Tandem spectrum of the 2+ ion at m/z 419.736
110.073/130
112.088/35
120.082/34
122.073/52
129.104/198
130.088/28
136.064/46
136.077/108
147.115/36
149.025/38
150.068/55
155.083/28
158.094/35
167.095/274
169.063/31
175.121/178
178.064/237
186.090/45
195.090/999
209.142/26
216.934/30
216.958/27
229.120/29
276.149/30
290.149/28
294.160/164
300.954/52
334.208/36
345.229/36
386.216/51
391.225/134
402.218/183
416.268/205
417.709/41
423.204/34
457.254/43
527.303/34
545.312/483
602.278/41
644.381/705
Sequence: GHVEAGLR (confidence 99%)
Chemical formula: C35H59N13O11; Calculated monoisotopic mass: 837.4457 Da; Share of listed intensity explained: 70%; Cleavages seen: 6 of 7; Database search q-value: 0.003; Termini: one end was not made by the enzyme; Order not shown by the fragments: G6-L7
Fragment annotation: 175.121 [y(1)], 345.229 [y(3)], 416.268 [y(4)], 545.312 [y(5)], 644.381 [y(6)], 391.225 [y(7)^2], 195.090 [b(2)], 294.160 [b(3)], 423.204 [b(4)], 158.094 [y(1)-NH3], 527.303 [y(5)-H2O], 276.149 [b(3)-H2O], 167.095 [a(2)], 229.120 [internal VE], 110.073 [imm. H], 112.088 [imm. R-NH3]

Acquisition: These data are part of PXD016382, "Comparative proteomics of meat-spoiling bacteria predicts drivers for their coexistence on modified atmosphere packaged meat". Recorded for this sample: material: bacterial cells; medium: meat simulation medium; time: exponential growth phase. Proteolytic enzyme: trypsin. Fragmentation by HCD; spectra measured on Q Exactive HF-X.